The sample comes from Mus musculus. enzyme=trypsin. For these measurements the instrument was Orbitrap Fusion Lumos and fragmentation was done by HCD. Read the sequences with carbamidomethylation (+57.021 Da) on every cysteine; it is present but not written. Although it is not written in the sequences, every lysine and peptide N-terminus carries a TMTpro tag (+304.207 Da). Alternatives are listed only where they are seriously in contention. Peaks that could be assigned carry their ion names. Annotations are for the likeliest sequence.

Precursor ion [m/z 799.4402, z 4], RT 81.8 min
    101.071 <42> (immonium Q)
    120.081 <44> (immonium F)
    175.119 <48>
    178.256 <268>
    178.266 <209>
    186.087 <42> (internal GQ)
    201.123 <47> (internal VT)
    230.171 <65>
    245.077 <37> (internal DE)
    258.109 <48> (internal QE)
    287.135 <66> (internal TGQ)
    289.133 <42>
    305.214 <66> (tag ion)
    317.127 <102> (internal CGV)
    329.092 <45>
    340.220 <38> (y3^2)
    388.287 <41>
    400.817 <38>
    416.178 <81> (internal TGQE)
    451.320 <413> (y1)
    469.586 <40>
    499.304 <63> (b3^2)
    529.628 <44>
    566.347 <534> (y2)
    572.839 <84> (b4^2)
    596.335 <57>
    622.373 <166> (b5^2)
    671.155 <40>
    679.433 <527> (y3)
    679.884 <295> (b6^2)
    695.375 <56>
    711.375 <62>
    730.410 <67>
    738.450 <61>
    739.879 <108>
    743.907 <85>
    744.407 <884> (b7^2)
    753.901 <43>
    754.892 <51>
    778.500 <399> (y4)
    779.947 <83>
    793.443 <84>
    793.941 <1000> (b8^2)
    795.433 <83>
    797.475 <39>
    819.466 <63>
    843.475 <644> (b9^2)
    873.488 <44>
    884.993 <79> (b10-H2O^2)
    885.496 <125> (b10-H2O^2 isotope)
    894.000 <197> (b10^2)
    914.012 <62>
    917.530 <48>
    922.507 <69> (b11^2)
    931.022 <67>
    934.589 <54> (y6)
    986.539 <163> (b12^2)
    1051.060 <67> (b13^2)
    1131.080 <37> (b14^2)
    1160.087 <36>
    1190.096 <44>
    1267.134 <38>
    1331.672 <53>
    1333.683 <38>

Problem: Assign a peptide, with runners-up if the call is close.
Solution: EKMFVDEVVTGQECGVVLDK (secure)

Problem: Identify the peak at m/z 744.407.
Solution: Identity of m/z 744.407: b7^2 - the first 7 residues (EKMFVDE), charge 2+.

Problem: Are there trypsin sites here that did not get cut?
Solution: Yes, 1; the enzyme did not cut after K2.